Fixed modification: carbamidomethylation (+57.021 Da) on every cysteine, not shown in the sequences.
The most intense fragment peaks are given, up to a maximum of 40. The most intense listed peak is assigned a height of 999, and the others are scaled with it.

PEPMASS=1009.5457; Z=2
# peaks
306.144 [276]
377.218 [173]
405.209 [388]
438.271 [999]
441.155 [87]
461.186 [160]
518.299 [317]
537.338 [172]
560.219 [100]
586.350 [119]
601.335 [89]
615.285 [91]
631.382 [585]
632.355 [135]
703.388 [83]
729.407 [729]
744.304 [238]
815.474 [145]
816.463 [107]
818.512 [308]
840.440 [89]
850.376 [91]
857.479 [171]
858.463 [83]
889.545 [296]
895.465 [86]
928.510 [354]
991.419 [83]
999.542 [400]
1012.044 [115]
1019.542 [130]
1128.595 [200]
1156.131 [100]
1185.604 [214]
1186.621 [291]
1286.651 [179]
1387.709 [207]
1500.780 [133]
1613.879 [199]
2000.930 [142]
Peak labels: y6 at 632.36, y7 at 729.41, y8 at 857.48, y9 at 928.51, y10 at 999.54, y11 at 1128.60, y12 at 1185.60, y13 at 1286.65, y14 at 1387.71, y15 at 1500.78, y16 at 1613.88, b3 at 306.14, b4 at 405.21, b5 at 518.30, b6 at 631.38, b10 at 1019.54, y8-NH3 at 840.44, b8-H2O at 815.47, a4 at 377.22
Peptide: AYAVILTTGEAAQPSADVLK - 99%
Modifications: none
Molecular formula: C90H148N22O30
Precursor mass error: +1.8 ppm
Cleavages seen: 12 of 19
Source protein: Receptor-type tyrosine-protein phosphatase eta (Ptprj, Q64455)
Location: 750-769
Taxon: Mus musculus
Neutral mass: 2017.077 Da

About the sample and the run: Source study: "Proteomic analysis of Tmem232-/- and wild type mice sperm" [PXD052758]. Species of origin: Mus musculus. Sample details: material: sperm from caudal epididymis; time: 8 weeks old; multiplexed genotypes: Tmem232 knockout and wild type. The digestion used trypsin. The instrument in this experiment was timsTOF Pro. The software merged each recognised isotope cluster into one peak at charge 1.